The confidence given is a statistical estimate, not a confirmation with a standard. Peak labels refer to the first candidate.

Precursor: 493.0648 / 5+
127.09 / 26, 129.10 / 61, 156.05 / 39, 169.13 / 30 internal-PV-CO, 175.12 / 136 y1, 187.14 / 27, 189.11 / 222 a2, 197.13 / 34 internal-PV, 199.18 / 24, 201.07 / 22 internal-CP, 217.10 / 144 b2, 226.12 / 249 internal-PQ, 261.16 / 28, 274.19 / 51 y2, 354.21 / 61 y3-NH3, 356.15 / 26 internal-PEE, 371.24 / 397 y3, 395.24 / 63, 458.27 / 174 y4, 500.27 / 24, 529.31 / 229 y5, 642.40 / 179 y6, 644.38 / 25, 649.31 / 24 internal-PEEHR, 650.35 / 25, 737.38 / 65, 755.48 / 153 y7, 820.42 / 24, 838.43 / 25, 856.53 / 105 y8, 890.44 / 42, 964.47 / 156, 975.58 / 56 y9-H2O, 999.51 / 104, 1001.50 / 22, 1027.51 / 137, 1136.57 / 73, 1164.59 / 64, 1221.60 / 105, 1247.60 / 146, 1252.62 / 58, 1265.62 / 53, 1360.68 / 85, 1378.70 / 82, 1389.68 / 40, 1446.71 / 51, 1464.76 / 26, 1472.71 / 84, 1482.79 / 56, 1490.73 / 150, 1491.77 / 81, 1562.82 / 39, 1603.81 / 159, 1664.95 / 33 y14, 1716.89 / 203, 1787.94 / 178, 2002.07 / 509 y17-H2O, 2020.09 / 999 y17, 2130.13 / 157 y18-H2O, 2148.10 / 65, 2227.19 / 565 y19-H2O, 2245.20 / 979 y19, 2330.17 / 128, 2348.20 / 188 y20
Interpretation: ICPQPEEHRIQHHTLLASPVR
Estimated probability: 99%
Elemental formula: C107H173N35O30S; Intensity explained: 67%; Bond coverage: 12 of 20; Source protein: Alpha-2-macroglobulin (A2M, Q7SIH1); Protein positions: 690-710

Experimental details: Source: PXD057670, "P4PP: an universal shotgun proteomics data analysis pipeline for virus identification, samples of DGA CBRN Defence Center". Recorded for this sample: strain: Vero; material: cell culture supernatant; extract: SP3 bead-based trypsin digest. Digestion enzyme: trypsin. Recorded on Q Exactive.